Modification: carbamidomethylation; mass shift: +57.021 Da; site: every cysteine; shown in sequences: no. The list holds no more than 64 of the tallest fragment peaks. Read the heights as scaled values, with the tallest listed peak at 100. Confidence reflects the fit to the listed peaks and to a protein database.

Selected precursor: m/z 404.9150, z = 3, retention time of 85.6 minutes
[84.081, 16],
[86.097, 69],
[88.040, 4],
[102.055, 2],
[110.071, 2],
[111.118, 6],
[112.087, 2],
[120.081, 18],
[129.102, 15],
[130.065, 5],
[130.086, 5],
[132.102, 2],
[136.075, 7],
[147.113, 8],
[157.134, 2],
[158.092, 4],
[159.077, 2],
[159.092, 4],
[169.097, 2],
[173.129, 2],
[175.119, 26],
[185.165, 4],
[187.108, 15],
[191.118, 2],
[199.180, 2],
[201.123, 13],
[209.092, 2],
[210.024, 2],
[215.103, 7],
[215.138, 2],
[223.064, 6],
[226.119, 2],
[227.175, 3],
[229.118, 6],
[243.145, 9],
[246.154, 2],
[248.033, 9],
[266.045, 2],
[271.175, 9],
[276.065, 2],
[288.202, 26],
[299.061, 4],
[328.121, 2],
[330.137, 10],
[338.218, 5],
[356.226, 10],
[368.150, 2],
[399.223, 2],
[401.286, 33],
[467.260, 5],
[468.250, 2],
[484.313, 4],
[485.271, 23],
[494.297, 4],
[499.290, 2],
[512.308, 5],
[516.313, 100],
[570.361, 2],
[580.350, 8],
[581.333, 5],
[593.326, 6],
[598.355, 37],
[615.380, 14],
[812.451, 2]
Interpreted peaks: 175.119 -> y1; 288.202 -> y2; 401.286 -> y3; 516.313 -> y4; 615.380 -> y5; 243.145 -> b2; 356.226 -> b3; 485.271 -> b4; 598.355 -> b5; 812.451 -> b7; 158.092 -> y1-17; 271.175 -> y2-17; 499.290 -> y4-17; 226.119 -> b2-17; 338.218 -> b3-18; 467.260 -> b4-18; 580.350 -> b5-18; 581.333 -> b5-17; 570.361 -> a5; 187.108 -> VD-28 internal; 199.180 -> IL-28 internal; 201.123 -> DI-28 internal; 215.103 -> VD internal; 227.175 -> IL internal; 229.118 -> DI internal; 484.313 -> KLEL internal; 84.081 -> Imm-K-17; 86.097 -> Imm-L/I; 88.040 -> Imm-D; 102.055 -> Imm-E; 112.087 -> Imm-R-17
Sequence: NKLELVDILR
Estimated confidence: confident, 99%
Modifications: none | Chemical formula: C54H97N15O16 | Theoretical neutral mass: 1211.7238 Da | Intensity explained: 76% | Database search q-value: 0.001

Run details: Protein cleavage by trypsin.